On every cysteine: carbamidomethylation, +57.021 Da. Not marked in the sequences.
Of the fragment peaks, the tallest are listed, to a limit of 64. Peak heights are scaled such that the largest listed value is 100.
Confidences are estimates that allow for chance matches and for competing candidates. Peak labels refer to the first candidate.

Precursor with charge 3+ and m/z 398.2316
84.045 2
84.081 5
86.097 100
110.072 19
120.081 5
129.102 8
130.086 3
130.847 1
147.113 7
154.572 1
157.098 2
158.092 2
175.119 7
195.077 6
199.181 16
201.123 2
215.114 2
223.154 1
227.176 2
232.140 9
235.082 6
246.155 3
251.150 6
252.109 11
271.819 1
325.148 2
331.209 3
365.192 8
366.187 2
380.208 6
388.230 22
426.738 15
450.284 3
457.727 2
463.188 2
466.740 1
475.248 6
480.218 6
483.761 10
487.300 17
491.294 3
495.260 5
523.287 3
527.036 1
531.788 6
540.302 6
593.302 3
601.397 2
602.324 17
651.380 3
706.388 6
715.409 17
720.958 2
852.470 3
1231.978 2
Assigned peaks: {"175.119": "y1 +R", "232.140": "y2 +G", "331.209": "y3 +V", "388.230": "y4 +G", "487.300": "y5 +V", "602.324": "y6 +D", "715.409": "y7 +L", "852.470": "y8 +H", "426.738": "y8²⁺", "483.761": "y9²⁺ +N", "540.302": "y10²⁺ +L", "227.176": "b2 +LL", "706.388": "b6", "158.092": "y1-NH3", "215.114": "y2-NH3", "475.248": "y9-NH3²⁺", "531.788": "y10-NH3²⁺", "199.181": "a2", "129.102": "int VG-CO", "157.098": "int VG", "223.154": "int HL-CO", "251.150": "int HL", "252.109": "int NH", "365.192": "int LNH", "480.218": "int NHLD", "86.097": "immonium L/I", "110.072": "immonium H"}
Proposed peptide: LLNHLDVGVGR - near certain, 99%
Molecular formula: C52H89N17O15
Intensity explained: 80%
Cleavages seen: 10 of 10
Protein: Metal cation symporter ZIP14 (SLC39A14, Q15043)
Protein positions: 65-75
Precursor neutral mass: 1191.673 Da
Stretches of unproven order: none

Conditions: Sample origin: Homo sapiens. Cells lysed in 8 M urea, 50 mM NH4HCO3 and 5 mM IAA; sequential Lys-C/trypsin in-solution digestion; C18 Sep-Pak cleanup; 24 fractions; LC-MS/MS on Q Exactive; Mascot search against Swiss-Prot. Recorded for this sample: run type: fraction series; strain: Hep3B; material: cells; health: hepatocellular carcinoma; method: Q Exactive, data-dependent LC-MS/MS; fraction: fraction 13. Ions fragmented via HCD.